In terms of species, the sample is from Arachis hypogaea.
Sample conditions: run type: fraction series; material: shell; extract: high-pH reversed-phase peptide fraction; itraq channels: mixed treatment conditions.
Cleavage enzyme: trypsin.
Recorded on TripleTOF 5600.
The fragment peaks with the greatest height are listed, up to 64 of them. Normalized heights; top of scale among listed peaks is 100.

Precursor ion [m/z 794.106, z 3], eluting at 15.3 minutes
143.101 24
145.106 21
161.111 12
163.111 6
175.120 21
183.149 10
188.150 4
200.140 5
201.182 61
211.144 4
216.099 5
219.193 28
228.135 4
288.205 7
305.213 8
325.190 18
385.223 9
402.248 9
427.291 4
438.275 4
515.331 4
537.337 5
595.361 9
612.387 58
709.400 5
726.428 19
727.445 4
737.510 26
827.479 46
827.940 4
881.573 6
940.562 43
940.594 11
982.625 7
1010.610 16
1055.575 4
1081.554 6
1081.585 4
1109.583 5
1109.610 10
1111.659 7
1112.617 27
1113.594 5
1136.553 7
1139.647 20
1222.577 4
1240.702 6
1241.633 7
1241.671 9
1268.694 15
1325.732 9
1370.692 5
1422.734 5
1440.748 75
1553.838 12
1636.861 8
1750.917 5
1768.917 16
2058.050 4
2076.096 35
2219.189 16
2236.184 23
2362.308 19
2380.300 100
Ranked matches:
1. [+304.2054]-K[+304.2054]GSEEEGDITNPINLR (prob. 99%)
Explained intensity: 70%
Bonds covered: 14 of 15
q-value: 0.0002
Assigned peaks:
y1 175.120
y2 288.205
y3 402.248
y4 515.331
y5 612.387
y6 726.428
y7 827.479
y8 940.562
y9 1055.575
y10 1112.617
y11 1241.633
y12 1370.692
b1 737.510
b3 881.573
b4 1010.610
b5 1139.647
b6 1268.694
b7 1325.732
b8 1440.748
b9 1553.838
b10(2+) 827.940
b11 1768.917
y3-NH3 385.223
y5-NH3 595.361
y6-NH3 709.400
b8-H2O 1422.734
b10-H2O 1636.861
b11-H2O 1750.917
b14-NH3 2076.096
a5 1111.659
a6 1240.702
precursor 2380.300
PI-CO internal 183.149
IN-CO internal 200.140
PI internal 211.144
TN internal 216.099
IN internal 228.135
NPI internal 325.190
PINL internal 438.275
cleaved tag 305.213